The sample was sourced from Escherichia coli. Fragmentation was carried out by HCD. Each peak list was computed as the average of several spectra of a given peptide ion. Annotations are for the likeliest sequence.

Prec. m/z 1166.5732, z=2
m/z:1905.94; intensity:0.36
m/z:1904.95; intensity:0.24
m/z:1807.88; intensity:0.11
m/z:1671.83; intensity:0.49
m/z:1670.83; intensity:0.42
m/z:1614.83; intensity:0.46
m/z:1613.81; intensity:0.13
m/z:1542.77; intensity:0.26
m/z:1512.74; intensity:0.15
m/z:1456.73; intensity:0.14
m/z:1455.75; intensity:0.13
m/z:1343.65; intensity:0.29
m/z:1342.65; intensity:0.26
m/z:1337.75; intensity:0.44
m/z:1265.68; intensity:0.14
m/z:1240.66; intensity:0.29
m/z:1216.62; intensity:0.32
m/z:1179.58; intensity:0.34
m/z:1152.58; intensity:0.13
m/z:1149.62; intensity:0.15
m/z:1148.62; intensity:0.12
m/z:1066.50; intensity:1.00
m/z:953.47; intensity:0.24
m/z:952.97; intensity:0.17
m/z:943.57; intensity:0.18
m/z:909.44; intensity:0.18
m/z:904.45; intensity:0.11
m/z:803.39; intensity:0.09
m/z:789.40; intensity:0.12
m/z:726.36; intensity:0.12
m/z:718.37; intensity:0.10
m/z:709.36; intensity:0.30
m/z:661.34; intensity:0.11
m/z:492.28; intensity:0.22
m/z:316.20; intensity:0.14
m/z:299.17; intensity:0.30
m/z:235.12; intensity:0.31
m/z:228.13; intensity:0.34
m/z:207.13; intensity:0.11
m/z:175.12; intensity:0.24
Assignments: y1 = 175.12; y6 = 709.36; b15-H2O++ = 803.39; y16++ = 904.45; y17++ = 952.97; y17++ isotope = 953.47; y9 = 1066.50; y10 = 1179.58; y11 = 1342.65; y11 isotope = 1343.65; y12 = 1455.75; y12 isotope = 1456.73; y13 = 1542.77; y14 = 1613.81; y15 = 1670.83; y15 isotope = 1671.83; y16 = 1807.88; y17 = 1904.95; y17 isotope = 1905.94
Putative peptide: LN[Deamidated]AQPHGASLYLPMEGLNSYR
ID confidence: 0.70
Alternatives: LNAQ[Deamidated]PHGASLYLPMEGLNSYR 0.25